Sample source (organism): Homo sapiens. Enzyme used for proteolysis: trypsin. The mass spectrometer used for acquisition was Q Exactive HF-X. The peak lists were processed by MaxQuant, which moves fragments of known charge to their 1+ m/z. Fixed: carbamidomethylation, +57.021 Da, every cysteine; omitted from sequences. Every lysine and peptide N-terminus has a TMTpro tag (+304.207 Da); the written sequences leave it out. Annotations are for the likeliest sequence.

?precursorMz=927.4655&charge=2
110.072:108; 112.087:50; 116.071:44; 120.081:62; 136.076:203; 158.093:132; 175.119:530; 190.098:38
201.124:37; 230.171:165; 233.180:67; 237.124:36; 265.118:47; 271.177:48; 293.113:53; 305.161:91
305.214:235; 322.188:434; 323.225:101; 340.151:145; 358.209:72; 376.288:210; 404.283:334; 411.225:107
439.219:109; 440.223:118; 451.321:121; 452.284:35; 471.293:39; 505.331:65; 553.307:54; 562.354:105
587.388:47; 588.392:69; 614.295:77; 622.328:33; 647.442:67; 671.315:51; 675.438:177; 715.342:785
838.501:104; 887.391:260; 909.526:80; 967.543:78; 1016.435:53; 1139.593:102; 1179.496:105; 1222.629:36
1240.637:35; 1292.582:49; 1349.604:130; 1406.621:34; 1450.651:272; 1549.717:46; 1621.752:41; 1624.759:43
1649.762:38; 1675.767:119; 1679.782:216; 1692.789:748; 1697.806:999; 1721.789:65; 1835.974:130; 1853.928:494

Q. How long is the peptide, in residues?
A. It has 13 residues.

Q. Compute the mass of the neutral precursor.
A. 1852.916 Da, calculated as (m/z − 1.00728) × 2.

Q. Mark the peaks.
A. 112.087 (imm. R-17), 120.081 (imm. F), 136.076 (imm. Y), 158.093 (y1-17), 175.119 (y1), 237.124 (int. TY-28), 265.118 (int. TY), 293.113 (int. YE), 305.161 (y2-17), 305.214 (intact tag), 322.188 (y2), 376.288 (a1), 404.283 (b1), 505.331 (b2), 562.354 (b3), 614.295 (y4), 647.442 (a4), 675.438 (b4), 715.342 (y5), 838.501 (b5), 887.391 (y7), 967.543 (b6), 1016.435 (y8), 1139.593 (b8), 1179.496 (y9), 1222.629 (b9-18), 1240.637 (b9), 1292.582 (y10), 1349.604 (y11), 1450.651 (y12), 1853.928 (precursor)

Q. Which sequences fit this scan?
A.
#1 VTGLYEGN(deam)TYEFR: 99%

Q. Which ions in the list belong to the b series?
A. b1, b2, b3, b4, b5, b6, b8 and b9.

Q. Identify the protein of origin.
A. Titin (TTN, Q8WZ42), residues 18691 to 18703.